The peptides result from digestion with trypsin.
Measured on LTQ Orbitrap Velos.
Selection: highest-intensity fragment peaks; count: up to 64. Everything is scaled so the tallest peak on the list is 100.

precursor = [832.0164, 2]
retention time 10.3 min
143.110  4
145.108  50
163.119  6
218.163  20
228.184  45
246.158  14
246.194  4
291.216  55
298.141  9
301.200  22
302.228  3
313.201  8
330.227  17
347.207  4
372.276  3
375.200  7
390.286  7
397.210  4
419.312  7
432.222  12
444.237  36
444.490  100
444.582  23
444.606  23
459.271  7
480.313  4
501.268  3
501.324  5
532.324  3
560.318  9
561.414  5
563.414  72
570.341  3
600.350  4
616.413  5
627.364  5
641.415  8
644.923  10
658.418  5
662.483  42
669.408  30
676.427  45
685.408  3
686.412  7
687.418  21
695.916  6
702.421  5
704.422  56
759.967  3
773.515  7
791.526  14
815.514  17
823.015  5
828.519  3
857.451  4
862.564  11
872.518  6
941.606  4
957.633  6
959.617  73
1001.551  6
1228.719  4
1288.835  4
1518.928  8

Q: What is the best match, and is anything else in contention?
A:
- [+144.1021]-TEGK[+144.1021]PAEVK[+144.1021]K[+144.1021] [99%]

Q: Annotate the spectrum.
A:
y6	959.617
y2	563.414
b4	704.422
y1	291.216
tag ion	145.108
a4	676.427
y3	662.483
PAEVK[+144.1021] internal	669.408
a1	218.163
GK[+144.1021] internal	330.227
b1	246.158
y4	791.526
b3	432.222
y5	862.564
y8 2+	644.923
PAE internal	298.141
y4-H2O	773.515
EGK[+144.1021] internal	459.271
b2	375.200
b4-H2O	686.412
b7	1001.551
b6	872.518
EVK[+144.1021] internal	501.324
y7 2+	616.413
prec-H2O 2+	823.015
a2	347.207
y6-H2O	941.606
y6 2+	480.313
PAEV internal	397.210
y8	1288.835
K[+144.1021]PAE internal	570.341
VK[+144.1021] internal	372.276
GK[+144.1021]-CO internal	302.228

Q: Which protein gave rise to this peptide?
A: Microtubule-associated protein 4 (MAP4, P27816), residues 839 to 848.

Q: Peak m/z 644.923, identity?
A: The peak at m/z 644.923 is assigned to y8 2+, which represents the last 8 residues (GKPAEVKK), charge 2+.

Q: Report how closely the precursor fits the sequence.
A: Referenced to the computed m/z of 832.0154, the error is +1.2 ppm.

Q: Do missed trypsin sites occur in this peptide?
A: 1, on the C-terminal side of K9.